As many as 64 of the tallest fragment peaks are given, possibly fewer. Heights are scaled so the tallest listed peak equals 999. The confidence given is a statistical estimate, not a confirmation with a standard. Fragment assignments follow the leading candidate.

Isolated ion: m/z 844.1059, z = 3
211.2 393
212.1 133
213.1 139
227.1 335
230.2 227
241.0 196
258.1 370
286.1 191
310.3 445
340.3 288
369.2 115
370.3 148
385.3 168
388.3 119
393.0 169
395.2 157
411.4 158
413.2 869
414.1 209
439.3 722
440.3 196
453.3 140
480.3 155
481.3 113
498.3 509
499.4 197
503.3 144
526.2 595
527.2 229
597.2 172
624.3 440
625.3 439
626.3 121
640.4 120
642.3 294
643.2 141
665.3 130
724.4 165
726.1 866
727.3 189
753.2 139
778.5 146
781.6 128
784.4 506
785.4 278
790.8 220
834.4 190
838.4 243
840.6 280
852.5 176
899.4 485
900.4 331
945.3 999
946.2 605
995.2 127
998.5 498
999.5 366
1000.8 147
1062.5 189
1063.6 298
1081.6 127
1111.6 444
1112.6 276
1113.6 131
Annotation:
785.4  y7
900.4  y8 +D
999.5  y9 +V
1112.6  y10 +L
790.8  y14++
840.6  y15++ +V
995.2  y18++ +VPI
258.1  b2 +QE
230.2  a2
624.3  b6-NH3 or y5-NH3
945.3  y17++ or b18++
1062.5  b10-NH3 or b20-H2O++
838.4  precursor-H2O+++
1113.6  y10 iso1
Interpretation: QENGLVPIVEPEILVDGSHDIEK [probable]
Calculated mass: 2529.2962 Da; Error: -0.1 ppm; Cleavages seen: 8 of 22; Measured neutral mass: 2529.296 Da; Cleavage: one end was not made by the enzyme; Stretches of unproven order: Q1-E2, N3-L5, V6-I8, E10-I13, G17-K23

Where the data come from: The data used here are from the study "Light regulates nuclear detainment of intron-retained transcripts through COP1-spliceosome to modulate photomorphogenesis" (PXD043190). Sample: Arabidopsis thaliana. Conditions of this sample: genotype: DCS5 overexpression (YFP tag); treatment: immunoprecipitation bait DCS5 (YFP tag). Enzyme: trypsin. Run on Orbitrap Fusion, fragmented with HCD. Fragments were measured at unit resolution, so match them within 0.5 m/z.